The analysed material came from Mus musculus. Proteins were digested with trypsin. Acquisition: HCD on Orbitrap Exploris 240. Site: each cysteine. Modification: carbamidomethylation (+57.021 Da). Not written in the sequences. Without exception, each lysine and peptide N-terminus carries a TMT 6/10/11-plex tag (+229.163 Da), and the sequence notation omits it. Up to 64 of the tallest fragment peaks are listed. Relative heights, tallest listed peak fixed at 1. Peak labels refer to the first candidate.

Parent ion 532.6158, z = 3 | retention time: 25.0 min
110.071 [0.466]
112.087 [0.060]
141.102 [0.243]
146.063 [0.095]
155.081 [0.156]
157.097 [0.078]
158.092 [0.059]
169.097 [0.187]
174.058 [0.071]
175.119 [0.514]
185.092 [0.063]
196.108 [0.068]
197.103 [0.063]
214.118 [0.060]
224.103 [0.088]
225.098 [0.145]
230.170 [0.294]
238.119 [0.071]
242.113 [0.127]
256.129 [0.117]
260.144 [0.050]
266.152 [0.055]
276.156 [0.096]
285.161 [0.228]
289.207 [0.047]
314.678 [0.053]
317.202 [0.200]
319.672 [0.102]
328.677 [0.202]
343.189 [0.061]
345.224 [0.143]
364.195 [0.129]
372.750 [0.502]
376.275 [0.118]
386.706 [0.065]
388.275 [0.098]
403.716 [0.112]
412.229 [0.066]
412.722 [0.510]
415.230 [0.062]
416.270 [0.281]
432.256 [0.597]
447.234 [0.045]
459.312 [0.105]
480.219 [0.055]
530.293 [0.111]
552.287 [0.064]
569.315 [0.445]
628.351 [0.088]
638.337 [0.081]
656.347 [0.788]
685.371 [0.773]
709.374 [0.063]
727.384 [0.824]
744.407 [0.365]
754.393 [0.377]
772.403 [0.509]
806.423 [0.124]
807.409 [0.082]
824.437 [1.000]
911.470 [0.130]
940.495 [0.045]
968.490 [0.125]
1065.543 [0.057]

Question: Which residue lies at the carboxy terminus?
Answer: That is arginine (R).

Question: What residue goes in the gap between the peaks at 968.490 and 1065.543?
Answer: Here the gap is 97.053, a match for proline (P) with its residue mass of 97.053.

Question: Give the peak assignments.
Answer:
175.119,y1 +R
345.224,y3 +GL
432.256,y4 +S
569.315,y5 +H
285.161,y5++
656.347,y6 +S
328.677,y6++
727.384,y7 +A
364.195,y7++
824.437,y8 +P
412.722,y8++
911.470,y9 +S
968.490,y10 +G
1065.543,y11 +P
317.202,b1 +S
416.270,b2 +V
628.351,b4 +DP
685.371,b5 +G
772.403,b6 +S
940.495,b8 +PA
158.092,y1-NH3
415.230,y4-NH3
552.287,y5-NH3
276.156,y5-H2O++
638.337,y6-H2O
319.672,y6-H2O++
709.374,y7-H2O
806.423,y8-H2O
807.409,y8-NH3
403.716,y8-H2O++
447.234,y9-H2O++
754.393,b6-H2O
289.207,a1
388.275,a2
744.407,a6
141.102,int. PA-CO
155.081,int. PG
157.097,int. SP-CO
169.097,int. PA
185.092,int. SP
197.103,int. SH-CO
224.103,int. PGS-H2O
225.098,int. SH
238.119,int. SPA-H2O
242.113,int. PGS
256.129,int. SPA
480.219,int. PASHS
110.071,imm. H
112.087,imm. R-NH3
230.170,cleaved tag

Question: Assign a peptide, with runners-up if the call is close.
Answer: {"SVDPGSPASHSGLR": "99%"}

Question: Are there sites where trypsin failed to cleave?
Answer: No missed sites.

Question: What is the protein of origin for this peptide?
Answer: Na(+)/H(+) exchange regulatory cofactor NHE-RF2 (Nherf2, Q9JHL1), residues 178 to 191.

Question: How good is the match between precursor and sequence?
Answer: The theoretical value, m/z 532.6162, yields a relative error of -0.7 ppm.

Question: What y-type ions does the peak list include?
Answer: y1, y3, y4, y5, y6, y7, y8, y9, y10 and y11.